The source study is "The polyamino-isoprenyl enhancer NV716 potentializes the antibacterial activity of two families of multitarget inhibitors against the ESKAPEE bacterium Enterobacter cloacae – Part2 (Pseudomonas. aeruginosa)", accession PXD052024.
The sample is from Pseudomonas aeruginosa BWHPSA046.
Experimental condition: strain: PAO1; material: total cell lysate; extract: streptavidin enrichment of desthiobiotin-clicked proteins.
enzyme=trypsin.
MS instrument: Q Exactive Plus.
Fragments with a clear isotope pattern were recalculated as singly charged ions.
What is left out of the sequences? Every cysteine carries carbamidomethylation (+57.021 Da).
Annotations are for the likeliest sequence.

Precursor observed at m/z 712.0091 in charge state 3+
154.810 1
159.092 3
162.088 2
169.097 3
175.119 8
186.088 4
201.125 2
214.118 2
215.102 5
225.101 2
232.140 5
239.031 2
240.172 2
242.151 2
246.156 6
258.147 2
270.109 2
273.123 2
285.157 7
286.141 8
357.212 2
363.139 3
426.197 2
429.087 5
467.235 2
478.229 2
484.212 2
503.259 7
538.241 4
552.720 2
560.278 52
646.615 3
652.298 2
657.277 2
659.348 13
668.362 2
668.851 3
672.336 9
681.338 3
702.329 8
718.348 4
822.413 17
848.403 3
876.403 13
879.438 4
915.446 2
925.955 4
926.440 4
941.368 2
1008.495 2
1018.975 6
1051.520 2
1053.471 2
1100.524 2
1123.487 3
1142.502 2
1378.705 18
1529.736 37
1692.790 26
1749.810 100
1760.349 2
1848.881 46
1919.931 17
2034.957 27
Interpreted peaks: y1 +R = 175.119; y2 +G = 232.140; y7 = 718.348; y11 = 1100.524; y13²⁺ +SR = 672.336; y15 +GE = 1529.736; y16 +Y = 1692.790; y17 +G = 1749.810; y18 +V = 1848.881; y19 +A = 1919.931; y20 +N[Deamidated] = 2034.957; b2 +VN[Deamidated] = 215.102; b3 +A = 286.141; a3 = 258.147; int(NA) = 186.088
Candidates: {"VN[Deamidated]AVGYGESRPVADNATAEGR": 0.95}
Precursor mass error: -1.5 ppm; Explained intensity: 55%; Taxon: Pseudomonas aeruginosa